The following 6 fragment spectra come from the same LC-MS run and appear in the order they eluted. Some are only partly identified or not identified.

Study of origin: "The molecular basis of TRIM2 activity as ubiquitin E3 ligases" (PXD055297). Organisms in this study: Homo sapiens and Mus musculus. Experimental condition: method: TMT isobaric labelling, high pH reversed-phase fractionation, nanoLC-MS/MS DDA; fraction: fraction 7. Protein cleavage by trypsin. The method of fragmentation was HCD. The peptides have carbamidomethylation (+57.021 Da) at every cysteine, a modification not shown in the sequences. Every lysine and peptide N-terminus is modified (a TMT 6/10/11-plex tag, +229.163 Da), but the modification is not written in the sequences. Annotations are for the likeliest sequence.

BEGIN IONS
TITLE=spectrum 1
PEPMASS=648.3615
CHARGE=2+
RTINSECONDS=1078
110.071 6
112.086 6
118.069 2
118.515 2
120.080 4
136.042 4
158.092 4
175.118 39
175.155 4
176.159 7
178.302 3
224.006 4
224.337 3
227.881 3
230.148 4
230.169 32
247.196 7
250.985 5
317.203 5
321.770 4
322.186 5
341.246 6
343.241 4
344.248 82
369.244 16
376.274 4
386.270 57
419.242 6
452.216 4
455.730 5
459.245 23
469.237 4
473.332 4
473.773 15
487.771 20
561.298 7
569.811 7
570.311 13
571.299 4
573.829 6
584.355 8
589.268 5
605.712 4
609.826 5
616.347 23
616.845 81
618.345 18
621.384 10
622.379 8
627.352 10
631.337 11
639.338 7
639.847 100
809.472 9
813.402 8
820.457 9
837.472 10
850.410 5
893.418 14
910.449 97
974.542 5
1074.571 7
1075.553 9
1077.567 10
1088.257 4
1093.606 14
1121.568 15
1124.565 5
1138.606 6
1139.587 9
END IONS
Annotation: 110.071 Imm-H; 112.086 Imm-R-NH3; 120.080 Imm-F; 158.092 y(1)-NH3; 175.118 y(1); 230.169 whole tag; 322.186 y(2); 386.270 b(1); 419.242 b(5)++; 452.216 internal PPQE; 455.730 y(7)++; 459.245 y(3); 487.771 b(6)++; 561.298 b(7)++; 589.268 internal PPQEH; 639.847 precursor-NH3++; 813.402 y(6); 820.457 b(5)-NH3; 837.472 b(5); 893.418 y(7)-NH3; 910.449 y(7); 974.542 b(6)
Best match: RPPQEHFR
Certainty: 40%

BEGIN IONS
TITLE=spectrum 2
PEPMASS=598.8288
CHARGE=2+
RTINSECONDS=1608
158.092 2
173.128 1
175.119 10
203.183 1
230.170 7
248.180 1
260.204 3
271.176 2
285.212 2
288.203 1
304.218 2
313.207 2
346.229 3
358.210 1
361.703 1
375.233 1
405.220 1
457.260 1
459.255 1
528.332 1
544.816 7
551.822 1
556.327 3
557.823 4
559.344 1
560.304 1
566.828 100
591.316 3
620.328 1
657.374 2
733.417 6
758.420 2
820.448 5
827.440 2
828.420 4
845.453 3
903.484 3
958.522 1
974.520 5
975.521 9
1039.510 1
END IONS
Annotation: none made
Best match: unknown

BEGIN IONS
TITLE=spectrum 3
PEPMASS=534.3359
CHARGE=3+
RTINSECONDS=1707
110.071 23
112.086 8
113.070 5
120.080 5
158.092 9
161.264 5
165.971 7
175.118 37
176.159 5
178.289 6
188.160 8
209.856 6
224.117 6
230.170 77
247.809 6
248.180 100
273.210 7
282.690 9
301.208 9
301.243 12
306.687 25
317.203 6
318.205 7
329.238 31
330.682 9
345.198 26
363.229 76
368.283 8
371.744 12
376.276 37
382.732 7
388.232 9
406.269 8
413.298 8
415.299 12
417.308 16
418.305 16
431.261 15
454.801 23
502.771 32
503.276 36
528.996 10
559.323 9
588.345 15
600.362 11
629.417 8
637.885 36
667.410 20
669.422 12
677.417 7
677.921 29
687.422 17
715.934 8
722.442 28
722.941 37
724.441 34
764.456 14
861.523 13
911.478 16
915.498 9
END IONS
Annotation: none made
Best match: no confident match

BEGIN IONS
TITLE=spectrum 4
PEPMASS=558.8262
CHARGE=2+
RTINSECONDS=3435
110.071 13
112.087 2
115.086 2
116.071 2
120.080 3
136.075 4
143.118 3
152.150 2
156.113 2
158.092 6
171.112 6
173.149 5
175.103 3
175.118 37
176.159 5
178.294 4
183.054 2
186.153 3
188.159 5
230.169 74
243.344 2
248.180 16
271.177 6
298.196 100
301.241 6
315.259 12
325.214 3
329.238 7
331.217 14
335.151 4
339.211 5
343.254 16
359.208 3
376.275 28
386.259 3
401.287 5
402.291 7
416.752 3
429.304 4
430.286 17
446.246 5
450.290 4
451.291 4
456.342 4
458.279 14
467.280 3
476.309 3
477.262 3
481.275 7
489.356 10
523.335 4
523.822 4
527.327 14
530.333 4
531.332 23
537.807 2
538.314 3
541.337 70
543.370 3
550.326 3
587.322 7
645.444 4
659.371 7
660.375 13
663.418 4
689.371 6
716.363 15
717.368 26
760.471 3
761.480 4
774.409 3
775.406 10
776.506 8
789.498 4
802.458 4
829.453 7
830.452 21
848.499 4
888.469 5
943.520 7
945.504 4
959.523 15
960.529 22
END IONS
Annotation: 112.087 Imm-R-NH3; 158.092 y(1)-NH3; 175.118 y(1); 230.169 whole tag; 271.177 y(2)-NH3; 315.259 a(1); 343.254 b(1); 401.287 y(3); 430.286 a(2); 458.279 b(2); 530.333 y(4); 587.322 b(3); 659.371 y(5); 716.363 b(4); 774.409 y(6); 829.453 b(5)
Best match: LDEELIR
Certainty: 80%

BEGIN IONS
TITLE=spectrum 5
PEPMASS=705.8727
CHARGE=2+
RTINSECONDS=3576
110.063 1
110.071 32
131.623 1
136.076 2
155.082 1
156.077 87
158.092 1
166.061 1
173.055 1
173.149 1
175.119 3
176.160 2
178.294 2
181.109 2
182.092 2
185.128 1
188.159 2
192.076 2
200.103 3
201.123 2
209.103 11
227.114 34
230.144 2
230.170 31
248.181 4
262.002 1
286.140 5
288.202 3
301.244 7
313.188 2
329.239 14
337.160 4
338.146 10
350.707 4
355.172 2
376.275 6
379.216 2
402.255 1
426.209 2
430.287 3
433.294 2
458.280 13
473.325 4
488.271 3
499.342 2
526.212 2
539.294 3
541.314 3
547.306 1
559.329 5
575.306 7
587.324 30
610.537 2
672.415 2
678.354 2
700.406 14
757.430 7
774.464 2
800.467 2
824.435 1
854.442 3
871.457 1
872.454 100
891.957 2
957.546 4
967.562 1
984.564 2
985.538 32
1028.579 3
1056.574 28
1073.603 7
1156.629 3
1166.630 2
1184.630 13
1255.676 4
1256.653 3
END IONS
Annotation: none made
Best match: none found

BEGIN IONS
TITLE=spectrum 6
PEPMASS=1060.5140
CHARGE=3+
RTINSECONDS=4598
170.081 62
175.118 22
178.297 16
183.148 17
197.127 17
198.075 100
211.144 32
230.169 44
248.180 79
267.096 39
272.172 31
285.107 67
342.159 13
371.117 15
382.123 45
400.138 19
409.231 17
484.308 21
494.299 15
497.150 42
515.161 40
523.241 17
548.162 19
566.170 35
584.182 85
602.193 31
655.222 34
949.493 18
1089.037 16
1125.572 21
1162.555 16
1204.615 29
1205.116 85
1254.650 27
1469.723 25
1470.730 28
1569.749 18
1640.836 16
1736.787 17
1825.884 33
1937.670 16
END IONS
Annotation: none made
Best match: no confident match